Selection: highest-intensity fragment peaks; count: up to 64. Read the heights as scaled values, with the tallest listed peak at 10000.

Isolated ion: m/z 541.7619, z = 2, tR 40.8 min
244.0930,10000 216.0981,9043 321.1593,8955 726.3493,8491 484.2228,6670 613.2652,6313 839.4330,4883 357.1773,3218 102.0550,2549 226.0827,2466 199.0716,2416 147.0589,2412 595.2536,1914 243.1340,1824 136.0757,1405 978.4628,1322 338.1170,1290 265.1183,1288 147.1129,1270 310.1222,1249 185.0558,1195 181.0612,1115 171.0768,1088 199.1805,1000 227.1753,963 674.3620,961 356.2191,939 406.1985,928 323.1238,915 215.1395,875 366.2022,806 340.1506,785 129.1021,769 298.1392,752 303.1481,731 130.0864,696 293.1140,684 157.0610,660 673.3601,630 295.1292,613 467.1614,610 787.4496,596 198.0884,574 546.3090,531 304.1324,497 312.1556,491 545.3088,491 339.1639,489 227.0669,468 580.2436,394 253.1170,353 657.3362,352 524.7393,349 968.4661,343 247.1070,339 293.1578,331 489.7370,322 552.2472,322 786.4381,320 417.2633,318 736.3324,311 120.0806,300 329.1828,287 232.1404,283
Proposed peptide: NELLEYC[+71.0371]K (prob. 90%)
Modifications: propionamide on C7 | Calculated mass: 1081.5114 Da | Precursor error: -2.0 ppm | Source protein: Serine-repeat antigen protein 6 (SERA6, Q9TY96) | Observed mass: 1081.509 Da | Order not fixed by the main ion series: N1-E2
Peak labels:
244.0930,10000[b2] 216.0981,9043[a2] 321.1593,8955[y2] 726.3493,8491[y5] 484.2228,6670[y3] 613.2652,6313[y4] 839.4330,4883[y6] 357.1773,3218[b3] 102.0550,2549[Imm-E] 226.0827,2466[b2-H2O] 199.0716,2416[unassigned] 147.0589,2412[unassigned] 595.2536,1914[y4-H2O] 243.1340,1824[internal EL] 136.0757,1405[Imm-Y] 978.4628,1322[unassigned] 338.1170,1290[internal YC[+71.0371]] 265.1183,1288[internal EY-CO] 147.1129,1270[y1] 310.1222,1249[internal YC[+71.0371]-CO] 185.0558,1195[unassigned] 181.0612,1115[unassigned] 171.0768,1088[unassigned] 199.1805,1000[internal LL-CO] 227.1753,963[internal LL] 674.3620,961[unassigned] 356.2191,939[internal ELL] 406.1985,928[internal LEY] 323.1238,915[unassigned] 215.1395,875[internal EL-CO] 366.2022,806[unassigned] 340.1506,785[b3-NH3] 129.1021,769[y1-H2O] 298.1392,752[unassigned] 303.1481,731[y2-H2O] 130.0864,696[y1-NH3] 293.1140,684[internal EY] 157.0610,660[unassigned] 673.3601,630[unassigned] 295.1292,613[unassigned] 467.1614,610[internal EYC[+71.0371]] 787.4496,596[unassigned] 198.0884,574[unassigned] 546.3090,531[unassigned] 304.1324,497[y2-NH3] 312.1556,491[unassigned] 545.3088,491[unassigned] 339.1639,489[b3-H2O] 227.0669,468[b2-NH3] 580.2436,394[internal LEYC[+71.0371]] 253.1170,353[unassigned] 657.3362,352[unassigned] 524.7393,349[unassigned] 968.4661,343[unassigned] 247.1070,339[unassigned] 293.1578,331[unassigned] 489.7370,322[unassigned] 552.2472,322[unassigned] 786.4381,320[unassigned] 417.2633,318[unassigned] 736.3324,311[unassigned] 120.0806,300[unassigned] 329.1828,287[a3] 232.1404,283[unassigned]

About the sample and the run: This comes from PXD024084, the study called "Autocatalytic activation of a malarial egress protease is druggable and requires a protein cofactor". The biological source of the sample is Plasmodium falciparum 3D7. The study examines how the malaria parasite egress protease SERA6 is activated at egress. Internally HA-tagged SERA6 (SERA6-mTAP) was immunoprecipitated from schizonts sampled over the course of egress. Coomassie-stained gel bands were analysed by peptide mapping to define the processed SERA6 species and co-purifying proteins. Sample details: material: schizonts (in human erythrocytes); extract: anti-HA immunoprecipitate, SDS-PAGE gel band; fraction: gel band C. Peptides were generated by digestion with trypsin. MS2 spectra: HCD, acquired on Orbitrap Fusion Lumos.